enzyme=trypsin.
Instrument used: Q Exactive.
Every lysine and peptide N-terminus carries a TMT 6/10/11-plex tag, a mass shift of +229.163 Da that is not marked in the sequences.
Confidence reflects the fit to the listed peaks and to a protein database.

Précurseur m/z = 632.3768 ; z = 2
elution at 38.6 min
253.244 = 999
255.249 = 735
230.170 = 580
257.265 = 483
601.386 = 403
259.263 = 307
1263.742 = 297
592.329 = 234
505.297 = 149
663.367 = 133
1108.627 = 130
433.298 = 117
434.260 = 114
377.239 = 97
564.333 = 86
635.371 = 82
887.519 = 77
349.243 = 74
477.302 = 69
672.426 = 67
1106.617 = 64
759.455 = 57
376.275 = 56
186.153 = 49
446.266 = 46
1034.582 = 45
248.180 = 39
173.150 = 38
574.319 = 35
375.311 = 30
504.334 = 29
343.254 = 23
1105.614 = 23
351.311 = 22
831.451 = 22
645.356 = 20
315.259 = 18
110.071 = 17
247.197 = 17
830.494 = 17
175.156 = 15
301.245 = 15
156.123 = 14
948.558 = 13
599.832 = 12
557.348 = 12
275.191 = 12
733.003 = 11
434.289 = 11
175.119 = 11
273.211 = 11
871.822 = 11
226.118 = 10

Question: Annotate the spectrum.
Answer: 376.275: y1 +K; 433.298: y2 +G; 504.334: y3 +A; 601.386: y4 +P; 672.426: y5 +A; 759.455: y6 +S; 830.494: y7 +A; 887.519: y8 +G; 377.239: b1 +F; 434.260: b2 +G; 505.297: b3 +A; 592.329: b4 +S; 663.367: b5 +A; 831.451: b7 +PA; 574.319: b4-H2O; 645.356: b5-H2O; 349.243: a1; 477.302: a3; 564.333: a4; 635.371: a5; 1263.742: parent; 226.118: PAG internal; 230.170: whole tag

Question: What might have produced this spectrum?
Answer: FGASAPAGK
Reliability: very strong

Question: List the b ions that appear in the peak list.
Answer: b1, b2, b3, b4, b5 and b7.

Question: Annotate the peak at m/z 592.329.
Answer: For m/z 592.329, the assignment is b4: the first 4 residues (FGAS), charge 1+.

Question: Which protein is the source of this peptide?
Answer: transketolase (KIW84_066448, A0A9D4WI64, Pisum sativum), residues 708 to 716.

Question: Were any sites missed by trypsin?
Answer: There are none.